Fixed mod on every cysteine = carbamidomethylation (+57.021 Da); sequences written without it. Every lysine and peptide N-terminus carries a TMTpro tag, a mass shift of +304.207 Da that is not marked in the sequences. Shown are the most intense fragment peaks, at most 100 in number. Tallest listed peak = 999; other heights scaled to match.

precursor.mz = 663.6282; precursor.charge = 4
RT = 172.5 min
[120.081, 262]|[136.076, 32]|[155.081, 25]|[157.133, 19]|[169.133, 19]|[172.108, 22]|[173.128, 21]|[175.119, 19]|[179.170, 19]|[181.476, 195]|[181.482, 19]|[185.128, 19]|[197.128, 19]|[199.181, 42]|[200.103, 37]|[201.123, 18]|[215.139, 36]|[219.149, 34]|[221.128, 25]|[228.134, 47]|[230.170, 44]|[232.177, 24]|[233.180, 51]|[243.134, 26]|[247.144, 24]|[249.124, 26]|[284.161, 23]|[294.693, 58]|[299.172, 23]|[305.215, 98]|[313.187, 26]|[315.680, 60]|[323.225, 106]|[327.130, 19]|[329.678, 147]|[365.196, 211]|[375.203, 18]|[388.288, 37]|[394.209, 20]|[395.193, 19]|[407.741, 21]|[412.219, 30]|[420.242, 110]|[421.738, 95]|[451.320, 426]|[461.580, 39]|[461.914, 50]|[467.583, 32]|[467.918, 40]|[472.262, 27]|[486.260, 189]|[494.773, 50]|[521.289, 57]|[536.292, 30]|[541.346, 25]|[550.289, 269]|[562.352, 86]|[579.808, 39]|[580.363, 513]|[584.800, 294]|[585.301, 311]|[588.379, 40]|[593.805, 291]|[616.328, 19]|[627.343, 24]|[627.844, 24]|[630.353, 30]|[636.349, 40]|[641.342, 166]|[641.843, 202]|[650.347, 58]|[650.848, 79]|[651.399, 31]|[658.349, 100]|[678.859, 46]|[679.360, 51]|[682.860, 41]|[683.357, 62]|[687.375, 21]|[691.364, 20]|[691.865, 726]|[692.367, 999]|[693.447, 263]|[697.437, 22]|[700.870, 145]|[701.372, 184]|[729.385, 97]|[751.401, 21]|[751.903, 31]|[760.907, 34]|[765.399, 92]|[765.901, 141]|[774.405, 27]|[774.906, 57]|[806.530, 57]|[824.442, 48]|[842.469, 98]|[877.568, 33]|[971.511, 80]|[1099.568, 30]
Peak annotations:
* 120.081 = immonium F
* 157.133 = int(AL-CO)
* 172.108 = int(QA-CO)
* 173.128 = int(SL-CO)
* 185.128 = int(AL)
* 197.128 = int(LT-H2O)
* 200.103 = int(QA)
* 201.123 = int(SL)
* 215.139 = int(LT)
* 219.149 = int(FV-CO)
* 221.128 = int(TF-CO)
* 228.134 = int(VQ)
* 243.134 = int(LE)
* 247.144 = int(FV)
* 249.124 = int(TF)
* 299.172 = int(VQA)
* 305.215 = intact tag
* 313.187 = int(QAL)
* 329.678 = b3++
* 365.196 = b4++
* 375.203 = int(FVQ)
* 420.242 = b1+
* 421.738 = b5++
* 451.320 = y1+
* 486.260 = b6++
* 521.289 = b2+
* 550.289 = b7++
* 562.352 = y2-H2O+
* 580.363 = y2+
* 584.800 = b8-H2O++
* 585.301 = b8-H2O++ 13C
* 593.805 = b8++
* 630.353 = a3+
* 641.342 = b9-H2O++
* 641.843 = b9-H2O++ 13C
* 650.347 = b9++
* 650.848 = b9++ 13C
* 658.349 = b3+
* 691.865 = b10-H2O++
* 692.367 = b10-H2O++ 13C
* 693.447 = y3+
* 700.870 = b10++
* 701.372 = b10++ 13C
* 729.385 = b4+
* 765.399 = b11-H2O++
* 765.901 = b11-H2O++ 13C
* 774.405 = b11++
* 806.530 = y4+
* 842.469 = b5+
* 877.568 = y5+
* 971.511 = b6+
* 1099.568 = b7+
Matches:
* DTHALEQSLTFVQALIEK - 0.99
Modified residues: only the fixed ones; Molecular formula: C107[13C]14H197N25[15N]4O36; Precursor error: +0.4 ppm; Intensity explained: 80%

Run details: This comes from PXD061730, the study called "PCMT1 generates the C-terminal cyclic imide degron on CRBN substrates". The study covers Homo sapiens and Mus musculus. The sample: run type: fraction series; material: hippocampus; tmt channels: wild type and Crbn knockout mice (4 each); fraction: 7. Enzyme used for proteolysis: trypsin. Note that the data were acquired on Orbitrap Eclipse with HCD fragmentation.